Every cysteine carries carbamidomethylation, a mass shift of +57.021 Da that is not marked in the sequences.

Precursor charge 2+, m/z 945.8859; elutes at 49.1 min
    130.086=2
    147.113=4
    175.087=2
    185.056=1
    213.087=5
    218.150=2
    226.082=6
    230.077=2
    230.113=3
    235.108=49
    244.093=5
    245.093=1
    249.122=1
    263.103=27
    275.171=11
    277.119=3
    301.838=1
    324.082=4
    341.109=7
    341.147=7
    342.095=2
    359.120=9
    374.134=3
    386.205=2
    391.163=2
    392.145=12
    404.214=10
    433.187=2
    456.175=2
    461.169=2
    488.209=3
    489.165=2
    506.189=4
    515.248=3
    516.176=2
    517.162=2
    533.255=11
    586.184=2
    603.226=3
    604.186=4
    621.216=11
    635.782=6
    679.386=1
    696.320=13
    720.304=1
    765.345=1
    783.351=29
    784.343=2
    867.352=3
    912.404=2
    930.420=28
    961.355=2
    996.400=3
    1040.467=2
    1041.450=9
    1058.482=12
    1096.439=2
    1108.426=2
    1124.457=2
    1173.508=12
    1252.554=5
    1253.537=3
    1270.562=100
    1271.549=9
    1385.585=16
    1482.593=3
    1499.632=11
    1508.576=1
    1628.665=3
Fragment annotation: [(147.113, "y(1)"), (218.150, "y(2)"), (275.171, "y(3)"), (404.214, "y(4)"), (533.255, "y(5)"), (696.320, "y(6)"), (783.351, "y(7)"), (930.420, "y(8)"), (1058.482, "y(9)"), (1173.508, "y(10)"), (1270.562, "y(11)"), (635.782, "y(11)(2+)"), (1385.585, "y(12)"), (1499.632, "y(13)"), (1628.665, "y(14)"), (263.103, "b(2)"), (392.145, "b(3)"), (506.189, "b(4)"), (621.216, "b(5)"), (961.355, "b(8)"), (1108.426, "b(9)"), (130.086, "y(1)-NH3"), (386.205, "y(4)-H2O"), (515.248, "y(5)-H2O"), (765.345, "y(7)-H2O"), (912.404, "y(8)-H2O"), (1040.467, "y(9)-H2O"), (1041.450, "y(9)-NH3"), (1252.554, "y(11)-H2O"), (1253.537, "y(11)-NH3"), (1482.593, "y(13)-NH3"), (245.093, "b(2)-H2O"), (374.134, "b(3)-H2O"), (489.165, "b(4)-NH3"), (604.186, "b(5)-NH3"), (235.108, "a(2)"), (213.087, "internal-DP"), (226.082, "internal-EN-H2O"), (230.077, "internal-ND"), (244.093, "internal-EN"), (249.122, "internal-FE-CO"), (277.119, "internal-FE"), (341.109, "internal-END-H2O"), (341.147, "internal-PDQ"), (359.120, "internal-END"), (391.163, "internal-FEN"), (456.175, "internal-ENDP")]
Peptide matches: {"DFENDPDQFSYEEGAK": 0.99}
Modified residues: none; Molecular formula: C82H111N19O33; Monoisotopic mass: 1889.7592 Da; Bonds covered: 14 of 15; Source protein: alpha-glucosidase (SMACR_05780, A0A8S8ZEP9); Protein positions: 581-596; Measured neutral mass: 1889.757 Da

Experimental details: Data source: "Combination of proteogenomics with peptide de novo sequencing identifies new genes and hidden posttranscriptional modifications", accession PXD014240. Derived from Sordaria macrospora. Recorded for this sample: strain: R19027 (wild type); genotype: wild type; genome: PRJNA391581; material: mycelium; time: 7 days; medium: BMM liquid medium; method: trypsin digestion, pH 8. Digestion enzyme: trypsin.